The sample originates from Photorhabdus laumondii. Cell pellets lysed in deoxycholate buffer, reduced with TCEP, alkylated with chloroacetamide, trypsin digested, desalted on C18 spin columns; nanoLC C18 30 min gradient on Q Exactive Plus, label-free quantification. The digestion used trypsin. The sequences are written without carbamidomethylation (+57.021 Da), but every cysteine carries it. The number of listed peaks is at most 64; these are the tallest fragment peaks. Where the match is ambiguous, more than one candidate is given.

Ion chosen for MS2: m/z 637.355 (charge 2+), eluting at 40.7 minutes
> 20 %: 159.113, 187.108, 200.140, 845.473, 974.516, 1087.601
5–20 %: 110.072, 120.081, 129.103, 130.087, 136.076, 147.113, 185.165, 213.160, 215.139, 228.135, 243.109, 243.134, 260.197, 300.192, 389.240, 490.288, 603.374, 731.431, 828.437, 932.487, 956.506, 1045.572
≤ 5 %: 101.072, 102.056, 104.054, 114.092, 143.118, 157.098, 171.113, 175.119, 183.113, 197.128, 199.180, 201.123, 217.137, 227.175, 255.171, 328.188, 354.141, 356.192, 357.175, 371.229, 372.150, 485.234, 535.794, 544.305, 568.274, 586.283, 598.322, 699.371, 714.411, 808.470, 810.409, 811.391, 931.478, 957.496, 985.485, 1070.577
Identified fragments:
* 159.113 = a2
* 187.108 = b2
* 1087.601 = y9
* 845.473 = y7
* 974.516 = y8
* 243.134 = int(LE)
* 490.288 = y4
* 215.139 = int(LT)
* 147.113 = y1
* 129.103 = y1-H2O
* 603.374 = y5
* 300.192 = b3
* 260.197 = y2
* 731.431 = y6
* 389.240 = y3
* 185.165 = int(VL-CO)
* 243.109 = int(NQ)
* 956.506 = y8-H2O
* 130.087 = y1-NH3
* 213.160 = int(VL)
* 371.229 = y3-H2O
* 957.496 = y8-NH3
* 485.234 = int(LENQ)
* 544.305 = y9²⁺
* 102.056 = immonium E
* 354.141 = int(ENQ-H2O)
* 357.175 = int(LEN)
* 714.411 = y6-NH3
* 356.192 = int(NQL)
* 197.128 = int(LT-H2O)
* 535.794 = y9-NH3²⁺
* 372.150 = int(ENQ)
* 101.072 = immonium Q
* 1070.577 = y9-NH3
Best candidate: SVLENQLTELK
Probability correct: 99%
Other contenders: -
Cleavages seen: 9 of 10; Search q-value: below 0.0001; From protein: tRNA-modifying protein YgfZ (plu3556, Q7N1C0); Location: 90-100; Taxon: Photorhabdus laumondii; Measured neutral mass: 1272.695 Da